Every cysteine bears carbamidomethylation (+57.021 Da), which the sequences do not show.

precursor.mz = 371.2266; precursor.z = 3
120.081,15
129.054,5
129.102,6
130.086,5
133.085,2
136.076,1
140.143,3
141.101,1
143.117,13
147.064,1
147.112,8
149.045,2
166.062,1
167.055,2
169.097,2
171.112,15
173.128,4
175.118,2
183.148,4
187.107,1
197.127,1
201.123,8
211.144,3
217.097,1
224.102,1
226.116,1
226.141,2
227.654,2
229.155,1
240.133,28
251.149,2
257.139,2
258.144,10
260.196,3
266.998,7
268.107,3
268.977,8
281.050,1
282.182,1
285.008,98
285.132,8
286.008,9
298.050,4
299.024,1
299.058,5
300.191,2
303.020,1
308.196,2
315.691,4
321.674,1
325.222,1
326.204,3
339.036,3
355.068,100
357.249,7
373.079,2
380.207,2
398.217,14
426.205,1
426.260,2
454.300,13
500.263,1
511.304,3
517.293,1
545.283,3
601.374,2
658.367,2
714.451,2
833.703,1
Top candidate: LFHLFPPLK
Confidence: confident
Alternative assignments: nothing close
Modified residues: none; Molecular formula: C58H86N12O10; Theoretical neutral mass: 1110.6590 Da; Matched intensity: 18%; Precursor neutral mass: 1110.658 Da; Order not shown by the fragments: L1-F2
Peak annotations: F immonium (120.081); y1-H2O+ (129.102); y1-NH3+ (130.086); y1+ (147.112); y4++ (227.654); y2+ (260.196); y3+ (357.249); b3-H2O+ (380.207); b3+ (398.217); y7++ (426.260); y4+ (454.300); b4+ (511.304); y5+ (601.374); b5+ (658.367); y6+ (714.451)

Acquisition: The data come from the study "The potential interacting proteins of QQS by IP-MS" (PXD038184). The sample comes from Arabidopsis thaliana. Recorded for this sample: material: anthers; time: flower stage 12-15; extract: immunoprecipitate. enzyme=trypsin. Data were collected with HCD fragmentation on LTQ.